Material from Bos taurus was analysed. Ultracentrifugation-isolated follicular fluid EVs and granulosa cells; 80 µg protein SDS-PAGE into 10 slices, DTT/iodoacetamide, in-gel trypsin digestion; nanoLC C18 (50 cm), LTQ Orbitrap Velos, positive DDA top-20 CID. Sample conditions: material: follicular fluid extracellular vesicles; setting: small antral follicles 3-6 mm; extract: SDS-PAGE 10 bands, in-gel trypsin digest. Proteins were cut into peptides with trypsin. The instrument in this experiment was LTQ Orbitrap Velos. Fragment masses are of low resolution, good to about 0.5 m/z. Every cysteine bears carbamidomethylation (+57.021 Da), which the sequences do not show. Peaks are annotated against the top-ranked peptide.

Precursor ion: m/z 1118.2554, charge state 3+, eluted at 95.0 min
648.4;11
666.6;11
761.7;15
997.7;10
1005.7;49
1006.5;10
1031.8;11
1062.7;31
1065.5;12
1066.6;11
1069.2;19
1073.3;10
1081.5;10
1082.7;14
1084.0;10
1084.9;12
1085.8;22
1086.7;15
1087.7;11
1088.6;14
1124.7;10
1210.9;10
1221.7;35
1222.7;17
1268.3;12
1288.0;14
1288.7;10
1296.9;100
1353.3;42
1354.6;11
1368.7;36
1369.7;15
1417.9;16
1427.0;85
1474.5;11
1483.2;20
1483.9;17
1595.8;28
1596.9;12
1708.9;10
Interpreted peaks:
666.6 y(5)
1005.7 y(8) +PLE
1221.7 y(10) +DT
1368.7 y(11) +F
1595.8 y(13) +NL
1708.9 y(14) +I
1268.3 y(22)^2+
1296.9 y(23)^2+ +G
1353.3 y(24)^2+ +I
1427.0 y(25)^2+ +F
1483.2 y(26)^2+ +I
648.4 b(6)
761.7 b(7) +I
1031.8 b(10) +GNV
1088.6 y(9)-H2O
1288.0 y(23)-H2O^2+
1417.9 y(25)-H2O^2+
1474.5 y(26)-H2O^2+
1006.5 y(8) iso1
1222.7 y(10) iso1
1369.7 y(11) iso1
1596.9 y(13) iso1
Peptide call: SGDKIFIGNVNNSGLKINLFDTPLETQYVR
Confidence in the match: 90%
Competing matches: -
Mods: none; Monoisotopic mass: 3351.7463 Da; Measured neutral mass: 3351.744 Da